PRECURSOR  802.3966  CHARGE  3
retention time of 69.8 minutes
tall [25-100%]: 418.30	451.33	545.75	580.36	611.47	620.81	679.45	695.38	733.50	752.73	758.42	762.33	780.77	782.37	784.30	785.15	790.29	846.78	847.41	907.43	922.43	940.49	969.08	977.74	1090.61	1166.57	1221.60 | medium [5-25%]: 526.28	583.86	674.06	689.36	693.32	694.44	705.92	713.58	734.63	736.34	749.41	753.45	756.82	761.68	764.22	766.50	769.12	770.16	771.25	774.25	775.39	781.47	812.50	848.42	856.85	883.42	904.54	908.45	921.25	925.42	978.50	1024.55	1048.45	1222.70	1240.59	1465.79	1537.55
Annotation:
m/z 451.33: y1
m/z 580.36: y2
m/z 695.38: y3
m/z 782.37: y4
m/z 883.42: y5
m/z 940.49: y6
m/z 780.77: y11^2
m/z 418.30: b1
m/z 1090.61: b7
m/z 1221.60: b8
m/z 611.47: b8^2
m/z 1465.79: b10
m/z 733.50: b10^2
m/z 762.33: b11^2
m/z 812.50: b12^2
m/z 977.74: b15^2
m/z 583.86: y8-H2O^2
m/z 705.92: y10-H2O^2
m/z 904.54: b14-H2O^2
m/z 969.08: b15-H2O^2
m/z 1222.70: b8+i
Best match: (tmtpro)-IPDSEMLMDEGTSDEK(tmtpro)
Confidence: 99%
Molecular formula: C88[13C]14H167N19[15N]4O38S2; Share of listed intensity explained: 43%; Cleavages seen: 10 of 15; Species: Homo sapiens; Measured neutral mass: 2404.168 Da; Stretches of unproven order: P2-E5, M6-L7, D9-E10

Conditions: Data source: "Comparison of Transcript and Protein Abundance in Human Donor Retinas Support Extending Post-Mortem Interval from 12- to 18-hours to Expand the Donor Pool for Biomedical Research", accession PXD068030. The sample derives from Homo sapiens. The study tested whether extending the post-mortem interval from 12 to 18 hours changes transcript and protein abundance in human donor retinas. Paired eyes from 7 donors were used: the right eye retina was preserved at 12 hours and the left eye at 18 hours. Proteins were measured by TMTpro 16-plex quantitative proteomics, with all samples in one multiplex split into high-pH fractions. Sample conditions: material: retina (macular punch inferior to fovea); mixed in multiplex: post-mortem interval 12 h and 18 h, 7 donors; fraction: high pH fraction 20% acetonitrile. Enzyme: trypsin. Which instrument and fragmentation? Orbitrap Eclipse and CID. Fragment masses are of low resolution, good to about 0.5 m/z.